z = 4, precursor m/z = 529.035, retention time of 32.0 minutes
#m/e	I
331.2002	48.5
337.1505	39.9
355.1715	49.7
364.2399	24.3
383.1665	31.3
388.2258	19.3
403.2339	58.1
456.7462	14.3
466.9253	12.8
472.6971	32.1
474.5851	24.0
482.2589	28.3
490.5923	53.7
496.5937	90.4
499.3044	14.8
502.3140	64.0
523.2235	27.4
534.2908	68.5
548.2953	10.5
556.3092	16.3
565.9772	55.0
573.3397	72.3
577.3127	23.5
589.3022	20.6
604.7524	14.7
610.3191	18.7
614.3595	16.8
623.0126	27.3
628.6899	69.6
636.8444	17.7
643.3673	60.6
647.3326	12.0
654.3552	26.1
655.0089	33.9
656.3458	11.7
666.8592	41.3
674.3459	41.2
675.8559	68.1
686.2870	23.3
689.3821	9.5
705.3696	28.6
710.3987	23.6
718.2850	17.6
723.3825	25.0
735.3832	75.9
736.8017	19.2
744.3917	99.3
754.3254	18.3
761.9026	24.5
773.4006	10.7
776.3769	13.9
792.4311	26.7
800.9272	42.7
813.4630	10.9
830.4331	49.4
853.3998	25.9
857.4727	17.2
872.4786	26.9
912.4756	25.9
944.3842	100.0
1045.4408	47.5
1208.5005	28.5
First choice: no reliable match
Precursor neutral mass: 2112.111 Da

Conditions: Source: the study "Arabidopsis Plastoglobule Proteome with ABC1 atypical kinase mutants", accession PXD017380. organism=Arabidopsis thaliana. Recorded for this sample: strain: Col-0; time: 2.5 weeks growth; medium: soil, 16 hour photoperiod. The protease used was trypsin. Which instrument? Q Exactive.